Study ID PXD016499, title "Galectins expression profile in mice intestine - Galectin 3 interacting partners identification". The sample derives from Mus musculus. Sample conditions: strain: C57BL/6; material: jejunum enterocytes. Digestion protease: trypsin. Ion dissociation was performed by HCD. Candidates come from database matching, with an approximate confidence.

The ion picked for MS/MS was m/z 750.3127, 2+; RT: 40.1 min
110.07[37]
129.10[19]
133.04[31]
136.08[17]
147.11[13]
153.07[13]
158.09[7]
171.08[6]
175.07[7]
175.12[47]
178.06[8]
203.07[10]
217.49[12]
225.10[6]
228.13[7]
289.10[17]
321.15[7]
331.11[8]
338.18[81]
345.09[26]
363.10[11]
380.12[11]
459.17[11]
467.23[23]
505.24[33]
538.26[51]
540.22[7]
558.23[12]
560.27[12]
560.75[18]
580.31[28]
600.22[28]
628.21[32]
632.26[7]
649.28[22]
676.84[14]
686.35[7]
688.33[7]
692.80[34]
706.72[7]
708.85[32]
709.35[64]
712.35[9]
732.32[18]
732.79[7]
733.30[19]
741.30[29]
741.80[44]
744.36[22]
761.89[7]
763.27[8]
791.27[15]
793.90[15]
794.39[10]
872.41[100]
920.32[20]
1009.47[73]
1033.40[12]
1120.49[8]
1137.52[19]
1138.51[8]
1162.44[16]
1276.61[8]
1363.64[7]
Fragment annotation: 175.12 [y1 +R], 338.18 [y2 +Y], 467.23 [y3 +E], 580.31 [y4 +I], 709.35 [y5 +E], 872.41 [y6 +Y], 1009.47 [y7 +H], 505.24 [y7^2], 1137.52 [y8 +Q], 649.28 [y9^2 +C[+57.0215]], 692.80 [y10^2 +S], 203.07 [b2 +DS], 363.10 [b3 +C[+57.0215]], 628.21 [b5 +QH], 791.27 [b6 +Y], 920.32 [b7 +E], 1033.40 [b8 +I], 1162.44 [b9 +E], 158.09 [y1-NH3], 321.15 [y2-NH3], 1120.49 [y8-NH3], 560.27 [y8-H2O^2], 560.75 [y8-NH3^2], 345.09 [b3-H2O], 175.07 [a2], 600.22 [a5], 741.30 [precursor-H2O^2], 741.80 [precursor-NH3^2], 289.10 [internal C[+57.0215]Q], 558.23 [internal QHYE], 110.07 [imm(H)], 133.04 [imm(C(cam))], 136.08 [imm(Y)]
Potential peptides: {"DSC[+57.0215]QHYEIEYR": "99%"}
Chemical formula: C63H90N18O23S; Calculated monoisotopic mass: 1498.6147 Da; Protein: BAR/IMD domain-containing adapter protein 2-like 2 (Baiap2l2, Q80Y61); Position in protein: 117-127; Order not shown by the fragments: none